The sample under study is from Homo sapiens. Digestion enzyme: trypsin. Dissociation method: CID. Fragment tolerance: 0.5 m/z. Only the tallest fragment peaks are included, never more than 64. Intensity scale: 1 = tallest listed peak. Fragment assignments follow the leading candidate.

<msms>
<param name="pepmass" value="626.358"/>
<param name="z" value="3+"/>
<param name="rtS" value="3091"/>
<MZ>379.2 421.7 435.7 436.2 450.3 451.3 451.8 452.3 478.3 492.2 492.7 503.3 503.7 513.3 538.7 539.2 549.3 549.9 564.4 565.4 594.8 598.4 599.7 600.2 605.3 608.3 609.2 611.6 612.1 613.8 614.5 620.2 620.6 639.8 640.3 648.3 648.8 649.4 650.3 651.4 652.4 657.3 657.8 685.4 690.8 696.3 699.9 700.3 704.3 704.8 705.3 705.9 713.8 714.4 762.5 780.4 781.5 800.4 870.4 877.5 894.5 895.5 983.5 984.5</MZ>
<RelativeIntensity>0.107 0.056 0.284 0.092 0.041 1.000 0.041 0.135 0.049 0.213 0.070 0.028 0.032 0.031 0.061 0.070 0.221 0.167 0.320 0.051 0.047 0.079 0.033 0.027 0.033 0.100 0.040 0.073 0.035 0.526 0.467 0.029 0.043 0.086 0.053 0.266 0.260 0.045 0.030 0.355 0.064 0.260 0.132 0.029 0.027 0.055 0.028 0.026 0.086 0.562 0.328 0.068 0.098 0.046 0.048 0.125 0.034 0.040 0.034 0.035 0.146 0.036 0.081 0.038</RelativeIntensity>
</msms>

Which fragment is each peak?
379.2 b4++, 435.7 b5++, 451.3 y1, 492.2 b6++, 513.3 b2, 549.3 b7++, 564.4 y2, 565.4 y2 13C, 613.8 b8++, 648.3 b9-H2O++, 651.4 y3, 652.4 y3 13C, 657.3 b9++, 704.8 b10-H2O++, 713.8 b10++, 762.5 y4-H2O, 780.4 y4, 781.5 y4 13C, 870.4 b5, 894.5 y5, 895.5 y5 13C, 983.5 b6, 984.5 b6 13C

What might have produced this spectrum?
#1 [TMTpro]-AHEDLLNESIK[TMTpro]: 0.99

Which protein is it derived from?
Nuclear GTPase SLIP-GC (NUGGC, Q68CJ6), residues 329 to 339.

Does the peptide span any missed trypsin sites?
Missed sites: 0.

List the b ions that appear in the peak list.
b2, b4, b5, b6, b7, b8, b9 and b10.

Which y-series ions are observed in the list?
y1, y2, y3, y4 and y5.